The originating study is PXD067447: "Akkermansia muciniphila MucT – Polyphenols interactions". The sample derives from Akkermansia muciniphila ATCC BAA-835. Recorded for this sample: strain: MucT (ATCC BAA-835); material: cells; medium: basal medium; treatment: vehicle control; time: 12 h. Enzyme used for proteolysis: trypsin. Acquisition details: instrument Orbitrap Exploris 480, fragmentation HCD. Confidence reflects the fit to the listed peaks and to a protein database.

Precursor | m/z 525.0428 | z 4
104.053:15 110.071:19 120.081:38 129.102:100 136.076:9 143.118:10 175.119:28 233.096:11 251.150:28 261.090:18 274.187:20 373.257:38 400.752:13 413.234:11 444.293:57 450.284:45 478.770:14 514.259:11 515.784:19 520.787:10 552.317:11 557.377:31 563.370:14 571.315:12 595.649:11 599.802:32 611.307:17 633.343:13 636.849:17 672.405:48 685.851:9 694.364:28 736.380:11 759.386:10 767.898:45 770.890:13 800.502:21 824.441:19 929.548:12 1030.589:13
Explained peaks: y(4) = 444.29 | y(6) = 672.41 | y(13)++ = 767.90 | b(4) = 450.28 | imm. F = 120.08 | y(3) = 373.26 | y(5) = 557.38 | internal LH = 251.15 | y(12)++ = 694.36 | y(1) = 175.12 | y(7) = 800.50 | y(2) = 274.19 | y(14)++ = 824.44 | imm. H = 110.07 | y(11)++ = 636.85 | b(5) = 563.37 | y(7)++ = 400.75 | b(13)++ = 770.89 | y(9) = 1030.59 | y(16)+++ = 633.34 | y(8) = 929.55 | y(10)-NH3++ = 571.32 | y(15)+++ = 595.65 | b(7)++ = 413.23 | b(13)+++ = 514.26 | y(13)-NH3++ = 759.39 | prec-NH3++++ = 520.79 | y(12)-NH3++ = 685.85
Top hit: AKLHIFDNQTEKDLAVVR
Estimated confidence: secure
Modified residues: none
Formula: C93H153N27O28
Monoisotopic mass: 2096.1378 Da
Precursor mass error: +2.0 ppm
Bonds covered: 15 of 17
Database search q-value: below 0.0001
Observed mass: 2096.142 Da
Residues the ladder does not order: A1-K2, N8-Q9